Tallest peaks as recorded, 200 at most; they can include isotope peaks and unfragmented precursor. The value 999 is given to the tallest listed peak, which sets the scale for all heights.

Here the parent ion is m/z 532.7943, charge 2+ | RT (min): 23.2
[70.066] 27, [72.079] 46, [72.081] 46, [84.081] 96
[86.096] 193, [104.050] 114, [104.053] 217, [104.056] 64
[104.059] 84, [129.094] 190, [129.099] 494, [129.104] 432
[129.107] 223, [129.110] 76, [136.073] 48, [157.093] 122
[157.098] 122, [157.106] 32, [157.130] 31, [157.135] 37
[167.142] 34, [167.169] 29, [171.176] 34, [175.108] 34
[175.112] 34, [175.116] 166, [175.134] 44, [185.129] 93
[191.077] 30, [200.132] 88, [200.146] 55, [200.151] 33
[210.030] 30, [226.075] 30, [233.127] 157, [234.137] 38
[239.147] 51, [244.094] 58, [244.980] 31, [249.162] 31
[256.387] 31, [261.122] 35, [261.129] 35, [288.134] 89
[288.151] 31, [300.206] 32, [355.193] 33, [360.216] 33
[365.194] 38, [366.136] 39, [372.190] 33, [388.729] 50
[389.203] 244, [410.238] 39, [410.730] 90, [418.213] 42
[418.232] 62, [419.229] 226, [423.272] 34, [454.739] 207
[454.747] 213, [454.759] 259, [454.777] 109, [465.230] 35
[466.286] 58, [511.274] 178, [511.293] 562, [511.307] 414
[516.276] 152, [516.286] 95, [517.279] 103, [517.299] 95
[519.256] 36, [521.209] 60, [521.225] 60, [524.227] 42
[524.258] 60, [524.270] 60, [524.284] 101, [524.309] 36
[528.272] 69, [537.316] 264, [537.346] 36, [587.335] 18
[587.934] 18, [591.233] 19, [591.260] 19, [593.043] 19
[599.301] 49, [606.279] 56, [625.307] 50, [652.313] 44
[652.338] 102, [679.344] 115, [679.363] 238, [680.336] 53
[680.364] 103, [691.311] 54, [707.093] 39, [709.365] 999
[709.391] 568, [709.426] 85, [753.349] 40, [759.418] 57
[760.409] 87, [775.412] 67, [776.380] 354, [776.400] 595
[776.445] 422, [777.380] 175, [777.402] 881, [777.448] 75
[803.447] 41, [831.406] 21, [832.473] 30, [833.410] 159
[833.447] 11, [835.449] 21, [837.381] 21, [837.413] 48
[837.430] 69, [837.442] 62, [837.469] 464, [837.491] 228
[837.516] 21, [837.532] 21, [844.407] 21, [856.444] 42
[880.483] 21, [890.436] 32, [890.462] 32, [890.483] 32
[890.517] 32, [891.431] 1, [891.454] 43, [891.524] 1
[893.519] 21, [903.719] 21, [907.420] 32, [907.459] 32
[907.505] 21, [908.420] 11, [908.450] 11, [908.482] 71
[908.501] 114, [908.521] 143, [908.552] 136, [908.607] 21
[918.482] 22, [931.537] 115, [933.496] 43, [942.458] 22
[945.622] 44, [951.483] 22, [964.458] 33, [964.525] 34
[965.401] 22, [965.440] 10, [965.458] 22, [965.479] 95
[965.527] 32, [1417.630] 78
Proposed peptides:
#1 [Carbamyl]-IAKGDAYKR	0.85
#2 something unlisted	0.15
Chemical formula: C46H77N15O14
Protein match: Large ribosomal subunit protein uL18 (rplR, A0A927GNL9)
Protein positions: 7-15
Species: Streptomyces globisporus
Precursor neutral mass: 1063.574 Da
Residues the ladder does not order: Y7-K8
Marked peaks: 175.12 [y1]; 466.29 [y3]; 537.32 [y4]; 652.34 [y5]; 709.37 [y6]; 355.19 [y6++]; 837.47 [y7]; 419.23 [y7++]; 908.50 [y8]; 454.75 [y8++]; 157.10 [b1]; 528.27 [b5]; 890.48 [b8]; 891.45 [y8-NH3]; 129.10 [a1]; 524.28 [parent-NH3++]; 244.09 [internal GDA]; 372.19 [internal AKGD]; 84.08 [Imm-K-NH3]; 86.10 [Imm-L/I]; 136.07 [Imm-Y]

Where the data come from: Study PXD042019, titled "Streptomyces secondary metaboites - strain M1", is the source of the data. The origin of the sample is Streptomyces globisporus. The sample: strain: M1 (rhizosphere isolate); material: mycelium (intracellular proteins); time: 3 days; extract: tryptic/Lys-C peptides of TCA-precipitated protein. Digestion enzyme: trypsin. MS used: TripleTOF 5600.